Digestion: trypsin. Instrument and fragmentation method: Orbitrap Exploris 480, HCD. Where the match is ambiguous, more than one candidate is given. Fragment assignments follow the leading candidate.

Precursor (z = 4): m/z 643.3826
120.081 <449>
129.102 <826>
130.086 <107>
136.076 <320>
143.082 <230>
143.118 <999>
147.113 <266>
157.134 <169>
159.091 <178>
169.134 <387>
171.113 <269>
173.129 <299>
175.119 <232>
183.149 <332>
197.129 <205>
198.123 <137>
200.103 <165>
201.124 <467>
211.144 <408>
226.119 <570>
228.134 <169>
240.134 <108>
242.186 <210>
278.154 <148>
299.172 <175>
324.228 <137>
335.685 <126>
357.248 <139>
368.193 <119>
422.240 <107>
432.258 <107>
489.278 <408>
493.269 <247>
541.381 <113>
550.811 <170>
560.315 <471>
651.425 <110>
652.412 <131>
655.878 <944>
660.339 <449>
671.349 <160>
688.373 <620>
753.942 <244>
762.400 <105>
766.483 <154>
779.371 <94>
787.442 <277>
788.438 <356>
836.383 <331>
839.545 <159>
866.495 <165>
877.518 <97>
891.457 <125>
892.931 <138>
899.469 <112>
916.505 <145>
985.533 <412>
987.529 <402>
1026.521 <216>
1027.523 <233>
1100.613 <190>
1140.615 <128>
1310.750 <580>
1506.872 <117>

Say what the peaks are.
129.102 y1-H2O; 130.086 y1-NH3; 143.118 a2; 147.113 y1; 171.113 b2; 278.154 y2; 299.172 b3; 324.228 internal-PLI; 368.193 b4-H2O; 422.240 internal-VPQP; 550.811 y10 2+; 655.878 y12 2+; 660.339 y6; 753.942 y14 2+; 788.438 y7; 866.495 y16 2+; 899.469 y8-NH3; 987.529 y9; 1100.613 y10; 1310.750 y12; 1506.872 y14

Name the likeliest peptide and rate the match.
GIQSILKVPQPVPLIAQKPVGEMK
How sure: very strong

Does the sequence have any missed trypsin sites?
n = 1; after K7.